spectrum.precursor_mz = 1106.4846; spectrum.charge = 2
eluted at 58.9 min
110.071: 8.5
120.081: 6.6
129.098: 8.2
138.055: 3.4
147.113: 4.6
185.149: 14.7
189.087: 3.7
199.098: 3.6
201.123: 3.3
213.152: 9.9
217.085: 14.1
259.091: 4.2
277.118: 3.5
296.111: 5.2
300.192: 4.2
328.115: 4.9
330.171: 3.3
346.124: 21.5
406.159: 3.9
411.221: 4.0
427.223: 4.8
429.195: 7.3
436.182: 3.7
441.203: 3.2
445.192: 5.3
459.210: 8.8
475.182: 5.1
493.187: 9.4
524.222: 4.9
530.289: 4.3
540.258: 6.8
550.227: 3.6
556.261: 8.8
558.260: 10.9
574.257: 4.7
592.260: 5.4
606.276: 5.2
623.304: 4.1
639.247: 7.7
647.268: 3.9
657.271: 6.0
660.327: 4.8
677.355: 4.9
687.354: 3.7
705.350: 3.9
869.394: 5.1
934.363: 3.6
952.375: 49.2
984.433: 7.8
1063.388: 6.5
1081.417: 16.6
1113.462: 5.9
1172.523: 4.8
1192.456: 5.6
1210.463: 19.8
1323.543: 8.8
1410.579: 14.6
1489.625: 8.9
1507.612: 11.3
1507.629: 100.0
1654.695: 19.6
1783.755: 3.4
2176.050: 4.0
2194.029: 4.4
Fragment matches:
y1: 147.11
y2: 296.11
y4: 524.22
y5: 639.25
y8: 952.38
y9: 1081.42
y10: 1210.46
y11: 1323.54
y12: 1410.58
y13: 1507.63
y14: 1654.70
y15: 1783.76
b3: 300.19
b6: 705.35
y8-H2O: 934.36
y10-H2O: 1192.46
y13-H2O: 1489.63
b4-H2O: 411.22
a6: 677.36
int. LS: 201.12
int. EE: 259.09
int. EF: 277.12
int. SEE-H2O: 328.12
int. SEE: 346.12
int. EEF: 406.16
int. LSEE: 459.21
int. PSLEE: 556.26
int. PTDDEV: 657.27
F immonium: 120.08
Interpretation: VLSEEFPSLEEPTDDEVC[+45.9877]K
Probability: 99%
Formula: C94H146N20O37S2; Mass error: -2.4 ppm; Share of listed intensity explained: 63%; Backbone bonds with an ion: 13 of 18; Measured neutral mass: 2210.955 Da

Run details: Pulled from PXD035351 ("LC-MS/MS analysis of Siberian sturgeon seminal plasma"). The biological source of the sample is Acipenser baerii. Recorded for this sample: material: seminal plasma; treatment: LH-RH injection. Digested with trypsin. The mass spectrometer used for acquisition was Orbitrap Exploris 480.